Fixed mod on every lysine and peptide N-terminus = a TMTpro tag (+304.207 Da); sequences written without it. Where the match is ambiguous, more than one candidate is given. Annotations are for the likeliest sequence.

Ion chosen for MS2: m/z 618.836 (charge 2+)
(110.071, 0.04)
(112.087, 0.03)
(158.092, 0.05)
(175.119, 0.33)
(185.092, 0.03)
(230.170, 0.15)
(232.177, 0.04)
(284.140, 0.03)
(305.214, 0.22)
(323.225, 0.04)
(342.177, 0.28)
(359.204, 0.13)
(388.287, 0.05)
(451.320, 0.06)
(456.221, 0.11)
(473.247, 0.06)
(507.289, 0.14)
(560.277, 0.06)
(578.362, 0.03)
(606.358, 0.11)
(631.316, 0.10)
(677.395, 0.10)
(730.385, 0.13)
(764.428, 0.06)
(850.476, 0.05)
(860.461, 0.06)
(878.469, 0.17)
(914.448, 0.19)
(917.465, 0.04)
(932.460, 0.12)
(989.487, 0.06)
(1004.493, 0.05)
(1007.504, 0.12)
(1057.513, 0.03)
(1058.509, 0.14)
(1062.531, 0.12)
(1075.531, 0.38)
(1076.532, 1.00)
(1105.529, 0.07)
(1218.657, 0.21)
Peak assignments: 175.119 -> y1 | 342.177 -> y3-NH3 | 305.214 -> intact tag | 878.469 -> b5 | 507.289 -> b1 | 730.385 -> y7 | 359.204 -> y3 | 606.358 -> b2 | 456.221 -> y4-NH3 | 677.395 -> b3 | 631.316 -> y6 | 764.428 -> b4 | 560.277 -> y5 | 860.461 -> b5-H2O | 473.247 -> y4 | 158.092 -> y1-NH3 | 850.476 -> a5 | 112.087 -> imm. R-NH3 | 578.362 -> a2
Candidate: W(ox)VASNPSR
Certainty: good
Lower-ranked matches: none in contention
Measured neutral mass: 1235.657 Da

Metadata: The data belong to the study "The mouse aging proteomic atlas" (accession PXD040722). Species of origin: Mus musculus. Proteins were cut into peptides with trypsin. Instrument | Orbitrap Fusion Lumos.